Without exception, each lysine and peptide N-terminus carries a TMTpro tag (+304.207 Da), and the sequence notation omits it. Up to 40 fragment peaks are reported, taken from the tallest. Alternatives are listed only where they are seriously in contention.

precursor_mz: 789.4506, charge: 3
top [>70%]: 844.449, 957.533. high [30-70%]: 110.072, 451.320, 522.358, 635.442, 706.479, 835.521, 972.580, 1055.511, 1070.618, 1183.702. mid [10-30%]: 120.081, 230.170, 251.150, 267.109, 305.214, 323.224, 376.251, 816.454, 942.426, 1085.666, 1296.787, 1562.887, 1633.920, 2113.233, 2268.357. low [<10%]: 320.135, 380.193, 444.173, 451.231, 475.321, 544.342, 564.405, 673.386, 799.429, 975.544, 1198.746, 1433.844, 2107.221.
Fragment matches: y1 +K (451.320), y2 +A (522.358), y3 +L (635.442), y4 +A (706.479), y5 +E (835.521), y6 +H (972.580), y7 +L (1085.666), y8 +L (1198.746), b1 +A (376.251), b2 +V (475.321), b6 (942.426), b7 +L (1055.511), b3-H3PO4 (544.342), b4-H3PO4 (673.386), b6-H3PO4 (844.449), b7-H3PO4 (957.533), b8-H3PO4 (1070.618), b9-H3PO4 (1183.702), b10-H3PO4 (1296.787), b11-H3PO4 (1433.844), b12-H3PO4 (1562.887), b13-H3PO4 (1633.920), internal LH (251.150), internal HE (267.109), internal LHE (380.193), internal LHEA (451.231), H immonium (110.072), whole tag (305.214)
Match: AVS(ph)EGNLLLLHEALAK - 99%
Mods: phosphorylation on S3; Formula: C91[13C]14H179N22[15N]4O32P; Precursor error: +1.4 ppm; Explained intensity: 87%; Backbone bonds with an ion: 12 of 15; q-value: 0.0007; Protein: PCI domain-containing protein 2 (PCID2, Q5JVF3); Residues: 285-300

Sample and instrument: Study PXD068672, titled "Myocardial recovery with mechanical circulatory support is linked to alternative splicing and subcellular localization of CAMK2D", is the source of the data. Organism: Homo sapiens. Sample details: material: left ventricular myocardium. Enzyme: trypsin. Acquired on Q Exactive HF-X. Note that fragments of known charge are reported as if singly charged.